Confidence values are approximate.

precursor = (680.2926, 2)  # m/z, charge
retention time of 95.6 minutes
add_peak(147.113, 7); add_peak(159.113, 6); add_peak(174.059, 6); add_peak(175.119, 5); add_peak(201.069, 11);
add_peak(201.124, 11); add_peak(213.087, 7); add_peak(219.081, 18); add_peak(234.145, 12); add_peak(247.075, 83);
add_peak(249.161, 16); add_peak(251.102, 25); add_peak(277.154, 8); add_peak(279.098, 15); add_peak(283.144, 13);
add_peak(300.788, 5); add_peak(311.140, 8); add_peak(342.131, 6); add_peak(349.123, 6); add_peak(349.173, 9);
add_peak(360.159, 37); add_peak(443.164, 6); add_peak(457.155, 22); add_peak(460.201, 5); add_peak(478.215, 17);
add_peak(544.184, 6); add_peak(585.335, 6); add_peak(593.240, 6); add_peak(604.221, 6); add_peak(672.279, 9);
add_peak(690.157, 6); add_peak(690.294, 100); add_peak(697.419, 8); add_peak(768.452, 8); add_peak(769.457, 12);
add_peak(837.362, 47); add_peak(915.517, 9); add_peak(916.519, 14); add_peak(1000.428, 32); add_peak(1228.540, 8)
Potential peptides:
  MDIYFPDEDSK, probability 0.99
Modified residues: none
Molecular formula: C60H86N12O22S
Calculated mass: 1358.5700 Da
Precursor mass error: +0.5 ppm
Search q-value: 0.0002
Protein match: Kynurenine formamidase (Afmid, M0RC77)
Location: 75-85
Precursor neutral mass: 1358.571 Da
Assignments:
  147.11 y1
  213.09 internal PD
  219.08 a2
  234.15 y2
  247.08 b2
  249.16 internal IY-CO
  277.15 internal IY
  283.14 internal YF-CO
  311.14 internal YF
  342.13 internal PDE
  349.17 y3
  360.16 b3
  457.16 internal PDED
  460.20 y4-H2O
  478.22 y4
  593.24 y5
  672.28 y6-H2O
  690.29 y6
  837.36 y7
  1000.43 y8
  1228.54 y10

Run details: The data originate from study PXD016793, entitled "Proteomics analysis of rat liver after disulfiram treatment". The sample was sourced from Rattus norvegicus. Sample conditions: strain: Sprague-Dawley; material: liver; treatment: none (standard diet alone); dose: 0 mg/kg body weight; medium: standard diet; time: 12 weeks. Peptides were produced with trypsin as the protease. The measurements used Q Exactive as the mass spectrometer and HCD for fragmentation.